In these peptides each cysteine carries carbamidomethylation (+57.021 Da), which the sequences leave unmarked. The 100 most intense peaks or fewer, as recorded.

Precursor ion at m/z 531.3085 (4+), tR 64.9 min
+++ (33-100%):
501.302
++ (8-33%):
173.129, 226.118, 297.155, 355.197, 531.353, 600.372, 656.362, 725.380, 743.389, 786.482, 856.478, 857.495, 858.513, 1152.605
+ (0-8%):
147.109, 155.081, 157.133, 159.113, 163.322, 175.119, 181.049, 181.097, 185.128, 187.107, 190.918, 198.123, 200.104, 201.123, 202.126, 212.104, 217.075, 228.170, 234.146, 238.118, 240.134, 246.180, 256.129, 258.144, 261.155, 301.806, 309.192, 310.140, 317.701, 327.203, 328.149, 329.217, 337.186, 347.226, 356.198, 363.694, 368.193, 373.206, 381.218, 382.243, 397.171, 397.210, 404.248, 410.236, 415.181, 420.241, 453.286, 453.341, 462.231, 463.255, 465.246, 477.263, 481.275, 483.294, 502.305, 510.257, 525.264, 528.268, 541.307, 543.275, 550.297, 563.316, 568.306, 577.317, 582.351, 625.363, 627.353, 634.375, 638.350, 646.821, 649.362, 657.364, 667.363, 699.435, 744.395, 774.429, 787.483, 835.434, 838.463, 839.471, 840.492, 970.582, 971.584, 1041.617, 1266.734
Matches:
* TVKPTESIPQAIASVVPGTVK (0.99)
Calculated monoisotopic mass: 2121.2045 Da
Mass error: +0.2 ppm
Share of listed intensity explained: 84%
Backbone bonds with an ion: 17 of 20
Precursor neutral mass: 2121.205 Da
Order not fixed by the main ion series: T1-V2, P4-E6
Fragment matches: 147.109 y1; 155.081 internal PG; 157.133 internal AI-CO; 159.113 internal SV-CO; 173.129 a2; 185.128 internal AI; 187.107 internal SV; 198.123 internal PQ-CO; 200.104 internal QA; 201.123 b2; 202.126 b2 13C; 226.118 internal PQ; 228.170 y2-H2O; 238.118 internal PGT-H2O; 240.134 internal ASV-H2O; 246.180 y2; 256.129 internal PGT; 258.144 internal ASV; 297.155 internal PQA; 309.192 internal KPT-H2O; 310.140 internal PTE-H2O; 327.203 internal KPT; 328.149 internal PTE; 329.217 b3; 347.226 y3; 355.197 internal VPGT; 356.198 internal VPGT 13C; 404.248 y4; 410.236 internal IPQA; 415.181 internal PTES; 477.263 b9++; 481.275 y19++++; 483.294 y5-H2O; 501.302 y5; 502.305 y5 13C; 568.306 b11-NH3++; 582.351 y6-H2O; 600.372 y6; 625.363 y13-NH3++; 638.350 b6-H2O; 656.362 b6; 657.364 b6 13C; 699.435 y7; 725.380 b7-H2O; 743.389 b7; 744.395 b7 13C; 786.482 y8; 787.483 y8 13C; 838.463 b8-H2O; 839.471 b8-H2O 13C; 840.492 y9-NH3; 856.478 b8; 857.495 y9; 970.582 y10; 971.584 y10 13C; 1041.617 y11; 1152.605 b11; 1266.734 y13

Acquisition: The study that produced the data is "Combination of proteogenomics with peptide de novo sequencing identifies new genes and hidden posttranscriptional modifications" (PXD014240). The sample originates from Sordaria macrospora. Experimental condition: strain: R19027 (wild type); genotype: wild type; genome: PRJNA391581; material: mycelium; time: 7 days; medium: BMM liquid medium; method: trypsin digestion, pH 8. The digest was prepared with trypsin.